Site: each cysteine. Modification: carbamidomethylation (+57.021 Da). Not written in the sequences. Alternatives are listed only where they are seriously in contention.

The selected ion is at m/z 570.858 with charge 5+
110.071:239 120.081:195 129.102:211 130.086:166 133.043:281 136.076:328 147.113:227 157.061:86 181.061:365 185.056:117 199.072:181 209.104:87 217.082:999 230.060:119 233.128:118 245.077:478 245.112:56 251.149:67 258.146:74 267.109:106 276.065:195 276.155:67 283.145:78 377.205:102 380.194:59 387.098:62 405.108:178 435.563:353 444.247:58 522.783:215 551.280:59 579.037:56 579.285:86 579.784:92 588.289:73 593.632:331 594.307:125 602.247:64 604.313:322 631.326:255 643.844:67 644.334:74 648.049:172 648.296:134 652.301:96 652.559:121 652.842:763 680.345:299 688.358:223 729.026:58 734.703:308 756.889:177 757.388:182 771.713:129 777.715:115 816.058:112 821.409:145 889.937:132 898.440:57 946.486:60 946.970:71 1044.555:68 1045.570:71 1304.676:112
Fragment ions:
147.113 → y1+
276.155 → y2+
377.205 → y3+
1044.555 → y9+
522.783 → y9++
604.313 → y10++
1304.676 → y11+
652.842 → y11++
435.563 → y11+++
688.358 → y12++
756.889 → y13++
821.409 → y14++
889.937 → y15++
593.632 → y15+++
946.486 → y16++
631.326 → y16+++
680.345 → y17+++
734.703 → y18+++
777.715 → y19+++
816.058 → y20+++
245.077 → b2+
405.108 → b3+
129.102 → y1-H2O+
130.086 → y1-NH3+
258.146 → y2-H2O+
644.334 → y11-NH3++
387.098 → b3-H2O+
217.082 → a2+
209.104 → internal HA
251.149 → internal LH
267.109 → internal HE
276.065 → internal CD
380.194 → internal LHE
110.071 → imm H
120.081 → imm F
133.043 → imm C(cam)
136.076 → imm Y
757.388 → y13++ M+1
Peptide matches:
* DECDEYFLHEHAPYGGHRFITEK (prob. 0.99)
Modified residues: only the fixed ones
Cleavages seen: 16 of 22
Measured neutral mass: 2849.254 Da
Order taken from the database: D1-E2, G15-I20

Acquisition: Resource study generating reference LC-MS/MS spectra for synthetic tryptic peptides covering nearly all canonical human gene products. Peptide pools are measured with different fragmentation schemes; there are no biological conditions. Recorded for this sample: run type: standard. Precursors were fragmented using HCD. The peptides are synthetic standards.